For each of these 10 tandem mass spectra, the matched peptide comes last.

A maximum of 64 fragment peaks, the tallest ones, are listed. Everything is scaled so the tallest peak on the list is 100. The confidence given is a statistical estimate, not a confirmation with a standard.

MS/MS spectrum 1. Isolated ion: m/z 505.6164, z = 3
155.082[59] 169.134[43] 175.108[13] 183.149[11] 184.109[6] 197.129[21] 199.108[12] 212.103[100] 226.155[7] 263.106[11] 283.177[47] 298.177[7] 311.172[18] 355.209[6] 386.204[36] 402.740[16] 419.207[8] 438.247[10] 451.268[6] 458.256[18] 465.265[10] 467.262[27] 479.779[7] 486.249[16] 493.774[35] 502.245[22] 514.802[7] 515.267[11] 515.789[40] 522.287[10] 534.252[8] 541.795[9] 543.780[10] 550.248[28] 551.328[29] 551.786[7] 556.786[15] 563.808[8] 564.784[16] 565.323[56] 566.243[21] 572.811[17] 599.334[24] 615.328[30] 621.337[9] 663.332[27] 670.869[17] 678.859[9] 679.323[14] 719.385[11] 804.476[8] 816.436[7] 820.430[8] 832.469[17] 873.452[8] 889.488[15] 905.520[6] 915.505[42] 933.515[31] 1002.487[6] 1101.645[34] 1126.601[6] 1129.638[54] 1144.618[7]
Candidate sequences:
1. KERASFITPVPGGVG: 0.90
Interpreted peaks: 175.108 = y2, 212.103 = int(PGG), 298.177 = int(TPV), 311.172 = int(VPGG), 386.204 = y5, 458.256 = b8-18^2+, 467.262 = b8^2+, 515.789 = b9^2+, 565.323 = b10^2+, 670.869 = b13^2+, 719.385 = b6, 804.476 = a7, 832.469 = b7, 905.520 = a8, 915.505 = b8-18, 933.515 = b8, 1101.645 = a10, 1129.638 = b10

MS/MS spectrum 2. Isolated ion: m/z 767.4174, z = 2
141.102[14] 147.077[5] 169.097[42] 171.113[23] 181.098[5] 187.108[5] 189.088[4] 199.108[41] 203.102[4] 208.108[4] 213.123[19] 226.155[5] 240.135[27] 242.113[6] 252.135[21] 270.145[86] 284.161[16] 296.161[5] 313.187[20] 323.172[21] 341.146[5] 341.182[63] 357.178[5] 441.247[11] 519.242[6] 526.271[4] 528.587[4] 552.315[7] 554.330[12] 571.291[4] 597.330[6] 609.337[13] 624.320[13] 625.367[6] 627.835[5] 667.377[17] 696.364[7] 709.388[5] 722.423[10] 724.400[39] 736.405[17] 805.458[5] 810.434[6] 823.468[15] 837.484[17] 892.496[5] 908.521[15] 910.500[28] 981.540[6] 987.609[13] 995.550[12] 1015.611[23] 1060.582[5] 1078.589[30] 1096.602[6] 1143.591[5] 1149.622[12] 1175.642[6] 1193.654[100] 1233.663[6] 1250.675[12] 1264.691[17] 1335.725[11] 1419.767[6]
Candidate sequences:
1. TPAAPTSALGPKASPAP: 0.99
Interpreted peaks: 169.097 = y2-18, 171.113 = a2, 181.098 = b2-18, 187.108 = y2, 189.088 = int(TS), 199.108 = b2, 226.155 = int(PK), 240.135 = int(PAA), 252.135 = b3-18, 270.145 = b3, 284.161 = y3, 313.187 = a4, 323.172 = b4-18, 341.182 = b4, 357.178 = int(APTS), 552.315 = y6-18, 597.330 = y13^2+, 667.377 = y7, 724.400 = y8, 810.434 = b9, 837.484 = y9, 908.521 = y10, 995.550 = y11, 1078.589 = y12-18, 1096.602 = y12, 1175.642 = y13-18, 1193.654 = y13, 1250.675 = b14, 1264.691 = y14, 1335.725 = y15

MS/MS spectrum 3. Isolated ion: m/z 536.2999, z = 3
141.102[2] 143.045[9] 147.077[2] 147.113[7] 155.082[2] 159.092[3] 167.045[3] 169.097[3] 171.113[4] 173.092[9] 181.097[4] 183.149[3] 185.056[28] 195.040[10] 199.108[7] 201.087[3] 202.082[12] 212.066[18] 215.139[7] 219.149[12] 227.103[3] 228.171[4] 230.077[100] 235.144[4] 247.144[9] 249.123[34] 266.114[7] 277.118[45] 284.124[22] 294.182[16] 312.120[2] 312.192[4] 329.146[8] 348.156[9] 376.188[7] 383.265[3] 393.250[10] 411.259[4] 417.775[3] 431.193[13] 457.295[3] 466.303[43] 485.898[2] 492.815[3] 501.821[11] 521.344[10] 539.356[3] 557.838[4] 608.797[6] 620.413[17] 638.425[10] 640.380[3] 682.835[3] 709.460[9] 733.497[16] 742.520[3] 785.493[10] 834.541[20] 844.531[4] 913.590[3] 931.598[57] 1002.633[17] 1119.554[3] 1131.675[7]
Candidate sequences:
1. DNVFEAPTLVKVFK: 0.99
Interpreted peaks: 141.102 = int(AP-28), 147.113 = y1, 169.097 = int(AP), 171.113 = int(PT-28), 173.092 = int(EA-28), 181.097 = int(PT-18), 199.108 = int(PT), 201.087 = int(EA), 202.082 = a2, 212.066 = b2-18, 215.139 = int(TL), 219.149 = int(VF-28), 228.171 = int(VK), 230.077 = b2, 247.144 = int(VF), 249.123 = int(FE-28), 277.118 = int(FE), 294.182 = y2, 312.120 = b3-17, 312.192 = int(PTL), 329.146 = b3, 348.156 = int(FEA), 376.188 = int(VFE), 393.250 = y3, 411.259 = int(PTLV), 417.775 = y7^2+, 457.295 = y8-18^2+, 466.303 = y8^2+, 492.815 = y9-18^2+, 501.821 = y9^2+, 521.344 = y4, 539.356 = int(PTLVK), 620.413 = y5, 638.425 = int(PTLVKV), 733.497 = y6, 834.541 = y7, 913.590 = y8-18, 931.598 = y8, 1002.633 = y9, 1131.675 = y10

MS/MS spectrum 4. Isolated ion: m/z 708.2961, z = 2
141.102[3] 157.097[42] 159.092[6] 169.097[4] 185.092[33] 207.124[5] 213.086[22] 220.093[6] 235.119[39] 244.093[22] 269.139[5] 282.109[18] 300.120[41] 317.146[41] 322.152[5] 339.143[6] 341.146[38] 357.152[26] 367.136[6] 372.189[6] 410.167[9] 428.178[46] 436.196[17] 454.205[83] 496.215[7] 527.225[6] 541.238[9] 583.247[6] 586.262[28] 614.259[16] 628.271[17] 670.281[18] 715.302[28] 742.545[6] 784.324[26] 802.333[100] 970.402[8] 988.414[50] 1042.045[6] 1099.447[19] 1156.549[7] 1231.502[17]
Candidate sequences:
1. SPDQWSSSSPHSN: 0.99
Interpreted peaks: 157.097 = a2, 159.092 = imm W, 185.092 = b2, 207.124 = int(PH-28), 213.086 = int(PD), 220.093 = y2, 235.119 = int(PH), 244.093 = int(DQ), 282.109 = b3-18, 300.120 = b3, 322.152 = int(SPH), 339.143 = y3-18, 341.146 = int(PDQ), 357.152 = y3, 410.167 = b4-18, 428.178 = b4, 436.196 = y4-18, 454.205 = y4, 527.225 = int(PDQW), 541.238 = y5, 586.262 = a5, 614.259 = b5, 628.271 = y6, 715.302 = y7, 784.324 = y8-18, 802.333 = y8, 970.402 = y9-18, 988.414 = y9, 1099.447 = y10-17, 1231.502 = y11

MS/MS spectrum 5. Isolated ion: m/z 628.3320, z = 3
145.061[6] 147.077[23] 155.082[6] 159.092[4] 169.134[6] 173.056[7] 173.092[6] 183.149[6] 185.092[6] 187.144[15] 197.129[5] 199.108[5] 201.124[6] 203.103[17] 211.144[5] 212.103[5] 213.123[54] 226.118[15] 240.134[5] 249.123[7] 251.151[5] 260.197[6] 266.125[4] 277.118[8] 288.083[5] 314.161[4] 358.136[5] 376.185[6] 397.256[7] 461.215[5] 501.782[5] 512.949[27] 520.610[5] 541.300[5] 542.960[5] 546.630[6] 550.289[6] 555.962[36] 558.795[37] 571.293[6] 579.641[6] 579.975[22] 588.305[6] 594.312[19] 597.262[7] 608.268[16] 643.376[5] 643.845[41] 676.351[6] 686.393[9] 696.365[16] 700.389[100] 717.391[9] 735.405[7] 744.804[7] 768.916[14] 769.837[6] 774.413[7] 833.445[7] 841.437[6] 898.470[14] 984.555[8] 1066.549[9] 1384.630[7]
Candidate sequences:
1. DRVRLPYTDAVLHEAQ: 0.90
Interpreted peaks: 147.077 = y1, 558.795 = b9^2+, 594.312 = b10^2+, 643.845 = b11^2+, 696.365 = y6, 700.389 = b12^2+, 768.916 = b13^2+, 833.445 = b14^2+

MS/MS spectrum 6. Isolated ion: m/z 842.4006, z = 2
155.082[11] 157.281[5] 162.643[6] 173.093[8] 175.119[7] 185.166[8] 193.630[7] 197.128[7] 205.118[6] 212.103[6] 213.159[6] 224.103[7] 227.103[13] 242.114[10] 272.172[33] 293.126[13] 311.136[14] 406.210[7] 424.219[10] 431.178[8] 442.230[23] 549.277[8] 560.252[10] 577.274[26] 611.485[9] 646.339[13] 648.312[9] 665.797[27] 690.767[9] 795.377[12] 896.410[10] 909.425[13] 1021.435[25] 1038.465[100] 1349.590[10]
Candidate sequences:
1. GPDGHIAFNEPGSSLVS: 0.99
Interpreted peaks: 155.082 = b2, 185.166 = int(LV-28), 205.118 = y2, 213.159 = int(LV), 227.103 = int(EP), 242.114 = a3, 442.230 = int(PGSSL), 549.277 = a6, 577.274 = b6, 646.339 = y7, 648.312 = b7, 795.377 = b8, 909.425 = b9, 1021.435 = b10-17, 1038.465 = b10, 1349.590 = b14-17

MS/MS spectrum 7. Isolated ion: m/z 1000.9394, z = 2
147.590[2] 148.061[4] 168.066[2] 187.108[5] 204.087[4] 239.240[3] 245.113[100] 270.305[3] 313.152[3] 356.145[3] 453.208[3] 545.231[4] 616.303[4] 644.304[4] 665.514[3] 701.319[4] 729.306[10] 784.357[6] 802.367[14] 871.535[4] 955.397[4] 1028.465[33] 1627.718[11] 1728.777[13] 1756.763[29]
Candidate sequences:
1. EDSRGVGTPEPTNSAEEPE: 0.90
Interpreted peaks: 148.061 = y1, 245.113 = y2, 313.152 = int(PTN), 356.145 = y3-18, 545.231 = b5, 616.303 = a6, 644.304 = b6, 701.319 = b7, 784.357 = b8-18, 802.367 = b8, 955.397 = y9-18, 1028.465 = b10, 1627.718 = b16, 1728.777 = a17, 1756.763 = b17

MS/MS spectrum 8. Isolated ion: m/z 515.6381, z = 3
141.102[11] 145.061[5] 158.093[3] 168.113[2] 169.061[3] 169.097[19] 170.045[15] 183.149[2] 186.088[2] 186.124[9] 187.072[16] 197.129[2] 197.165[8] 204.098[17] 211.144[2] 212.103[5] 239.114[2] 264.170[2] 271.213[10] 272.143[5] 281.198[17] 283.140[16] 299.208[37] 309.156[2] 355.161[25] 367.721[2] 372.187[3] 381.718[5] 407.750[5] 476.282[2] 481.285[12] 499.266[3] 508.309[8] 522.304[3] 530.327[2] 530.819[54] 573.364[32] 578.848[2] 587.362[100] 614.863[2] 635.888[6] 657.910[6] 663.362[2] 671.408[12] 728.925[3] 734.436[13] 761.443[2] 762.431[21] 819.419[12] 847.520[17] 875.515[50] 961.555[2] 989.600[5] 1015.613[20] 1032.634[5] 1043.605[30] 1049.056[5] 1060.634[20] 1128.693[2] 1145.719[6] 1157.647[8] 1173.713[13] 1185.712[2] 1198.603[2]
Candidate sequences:
1. KGIPVYRFVLPANA: 0.99
Interpreted peaks: 141.102 = b3-18^2+, 168.113 = b2-18, 169.097 = b2-17, 183.149 = int(IP-28), 186.088 = y2-18, 186.124 = b2, 187.072 = y2-17, 197.129 = int(PV), 204.098 = y2, 211.144 = int(IP), 271.213 = a3, 281.198 = b3-18, 283.140 = int(PAN), 299.208 = b3, 355.161 = y4-17, 372.187 = y4, 407.750 = b7^2+, 481.285 = b8^2+, 522.304 = b9-17^2+, 530.819 = b9^2+, 578.848 = b10-17^2+, 587.362 = b10^2+, 635.888 = b11^2+, 663.362 = int(PVYRF), 671.408 = b12^2+, 762.431 = int(PVYRFV), 961.555 = b8, 1032.634 = a9, 1043.605 = b9-17, 1060.634 = b9, 1145.719 = a10, 1173.713 = b10

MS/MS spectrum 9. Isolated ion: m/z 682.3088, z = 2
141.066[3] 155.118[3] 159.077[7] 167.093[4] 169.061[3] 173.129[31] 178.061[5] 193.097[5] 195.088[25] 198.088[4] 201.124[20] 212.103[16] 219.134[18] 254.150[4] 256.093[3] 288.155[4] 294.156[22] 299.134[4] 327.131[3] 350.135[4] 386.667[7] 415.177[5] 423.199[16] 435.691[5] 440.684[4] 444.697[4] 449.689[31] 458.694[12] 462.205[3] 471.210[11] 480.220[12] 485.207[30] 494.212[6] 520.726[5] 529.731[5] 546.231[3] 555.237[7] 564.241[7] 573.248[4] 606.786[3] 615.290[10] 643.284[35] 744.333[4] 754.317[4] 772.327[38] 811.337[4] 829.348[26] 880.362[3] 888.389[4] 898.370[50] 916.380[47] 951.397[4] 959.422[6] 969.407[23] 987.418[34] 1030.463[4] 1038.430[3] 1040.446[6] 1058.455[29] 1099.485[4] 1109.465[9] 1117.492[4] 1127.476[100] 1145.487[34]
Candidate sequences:
1. GHVEGYEGSAASIS: 0.99
Interpreted peaks: 141.066 = int(SA-18), 159.077 = int(SA), 167.093 = a2, 195.088 = b2, 201.124 = y2-18, 219.134 = y2, 288.155 = y3-18, 294.156 = b3, 350.135 = int(EGY), 386.667 = b7^2+, 415.177 = b8^2+, 423.199 = b4, 449.689 = b9-18^2+, 458.694 = b9^2+, 480.220 = b5, 485.207 = b10-18^2+, 494.212 = b10^2+, 520.726 = b11-18^2+, 529.731 = b11^2+, 564.241 = b12-18^2+, 573.248 = b12^2+, 615.290 = a6, 643.284 = b6, 744.333 = a7, 754.317 = b7-18, 772.327 = b7, 811.337 = b8-18, 829.348 = b8, 888.389 = a9, 898.370 = b9-18, 916.380 = b9, 959.422 = a10, 969.407 = b10-18, 987.418 = b10, 1030.463 = a11, 1040.446 = b11-18, 1058.455 = b11, 1117.492 = a12, 1127.476 = b12-18, 1145.487 = b12

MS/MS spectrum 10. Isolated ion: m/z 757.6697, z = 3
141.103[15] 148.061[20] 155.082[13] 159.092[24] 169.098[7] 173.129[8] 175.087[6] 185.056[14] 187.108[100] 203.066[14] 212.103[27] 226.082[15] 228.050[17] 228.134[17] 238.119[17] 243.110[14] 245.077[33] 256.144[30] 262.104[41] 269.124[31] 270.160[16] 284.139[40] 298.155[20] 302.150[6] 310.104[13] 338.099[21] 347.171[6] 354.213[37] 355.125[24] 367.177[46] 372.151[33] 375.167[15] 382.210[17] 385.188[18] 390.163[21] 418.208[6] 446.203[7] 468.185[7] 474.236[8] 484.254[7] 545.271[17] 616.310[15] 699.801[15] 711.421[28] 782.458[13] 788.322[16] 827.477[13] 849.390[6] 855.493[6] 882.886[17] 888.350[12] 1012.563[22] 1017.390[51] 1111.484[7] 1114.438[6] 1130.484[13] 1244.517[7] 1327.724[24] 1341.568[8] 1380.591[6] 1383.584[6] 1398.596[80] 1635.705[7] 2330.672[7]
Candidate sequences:
1. GPNIGGDTHFDSAEPWTVQNE: 0.90
Interpreted peaks: 148.061 = y1, 155.082 = b2, 159.092 = imm W, 228.134 = int(IGG), 245.077 = y2-17, 262.104 = y2, 269.124 = b3, 354.213 = a4, 367.177 = int(PWT-18), 372.151 = y3-18, 382.210 = b4, 385.188 = int(PWT), 390.163 = y3, 484.254 = int(PWTV), 699.801 = b14^2+, 849.390 = b9, 882.886 = b17-18^2+, 1111.484 = b11, 1380.591 = b14-18, 1398.596 = b14

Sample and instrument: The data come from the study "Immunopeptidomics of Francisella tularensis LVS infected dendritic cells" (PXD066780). The experiment did not involve protease digestion of the sample. The peptides were measured on Q Exactive.